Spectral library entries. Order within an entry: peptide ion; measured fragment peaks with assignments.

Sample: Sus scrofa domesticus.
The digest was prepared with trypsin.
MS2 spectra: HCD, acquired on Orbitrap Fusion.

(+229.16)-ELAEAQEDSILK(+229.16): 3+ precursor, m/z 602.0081
(489.359) 1000 y2,
(672.375) 923 b4,
(376.275) 665 y1,
(543.333) 403 b3,
(743.412) 398 b5,
(230.170) 250 cleaved tag,
(871.470) 234 b6,
(472.296) 233 b2,
(359.212) 158 b1,
(689.474) 141 y4,
(173.496) 130,
(804.501) 118 y5,
(644.380) 102 a4,
(248.180) 93,
(241.082) 87,
(1184.559) 82 b9-H2O,
(200.103) 81 internal-AQ,
(571.364) 81,
(296.087) 64,
(760.440) 61,
(620.344) 60,
(227.066) 59,
(463.307) 58,
(933.543) 56 y6,
(102.055) 55 imm(E),
(110.071) 53,
(372.209) 53,
(608.371) 52,
(1115.539) 51 b8,
(173.128) 48,
(101.071) 47 imm(Q),
(715.417) 46 a5,
(314.098) 43,
(290.692) 41,
(212.629) 40,
(444.302) 40 a2,
(721.456) 38,
(1000.510) 37 b7,
(272.170) 37,
(488.355) 36
Estimated probability: 0.99

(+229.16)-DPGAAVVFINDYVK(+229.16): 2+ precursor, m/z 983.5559
(230.170) 1000 cleaved tag,
(376.275) 836 y1,
(345.197) 632 b1,
(173.494) 538,
(767.746) 348,
(767.411) 262,
(768.079) 251,
(740.411) 250 b6,
(641.344) 247 b5,
(248.181) 242,
(724.731) 241,
(638.405) 219 y3,
(505.317) 217,
(594.013) 195,
(839.478) 191 b7,
(724.397) 190,
(120.081) 189 imm(F),
(594.348) 163,
(570.306) 157 b4,
(890.513) 152,
(594.682) 148,
(273.212) 147,
(475.344) 132 y2,
(686.718) 131,
(867.475) 125 y5,
(686.383) 122,
(1127.625) 119 y7,
(792.462) 116,
(767.076) 112,
(986.546) 111 b8,
(396.224) 108 internal-PGAAV,
(136.076) 101 imm(Y),
(705.432) 97,
(1150.610) 97,
(618.400) 96,
(542.313) 91 a4,
(776.961) 90,
(343.254) 87,
(489.359) 87,
(980.553) 86 y6
Estimated probability: 0.99